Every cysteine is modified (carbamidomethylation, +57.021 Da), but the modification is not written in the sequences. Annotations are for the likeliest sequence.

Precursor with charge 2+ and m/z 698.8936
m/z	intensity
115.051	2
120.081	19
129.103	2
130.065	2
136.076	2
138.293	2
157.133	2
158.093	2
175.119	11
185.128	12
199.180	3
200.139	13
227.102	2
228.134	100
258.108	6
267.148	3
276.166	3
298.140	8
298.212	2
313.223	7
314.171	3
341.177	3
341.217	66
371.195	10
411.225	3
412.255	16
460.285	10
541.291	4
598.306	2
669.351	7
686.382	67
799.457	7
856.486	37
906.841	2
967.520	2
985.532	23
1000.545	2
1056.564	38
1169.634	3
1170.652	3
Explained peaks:
115.051: b1
157.133: internal-IA-CO
158.093: y1-NH3
175.119: y1
185.128: internal-IA
200.139: a2
227.102: internal-PE
228.134: b2
258.108: internal-AEG
276.166: y2
298.140: internal-PEA
298.212: internal-IIA
313.223: a3
314.171: internal-IAE
341.217: b3
411.225: internal-IPEA
412.255: b4
460.285: y4
541.291: b5
669.351: y6-NH3
686.382: y6
799.457: y7
856.486: y8
967.520: y9-H2O
985.532: y9
1056.564: y10
Possible sequences:
* (carb)-AIIAEGIPEALTR (prob. 0.99)
PTMs: carbamylation on the N-terminus; Formula: C61H105N17O20; Monoisotopic mass: 1395.7722 Da; Cleavages seen: 10 of 12; Neutral mass: 1395.773 Da

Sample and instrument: The sample was taken from Homo sapiens. The sample: material: lung tissue; clinical group: lung squamous cell carcinoma tumor; method: label-free LC-MS/MS, Q Exactive, basic reversed-phase fractionation; fraction: bRPLC fraction 08. Fragmentation technique: HCD.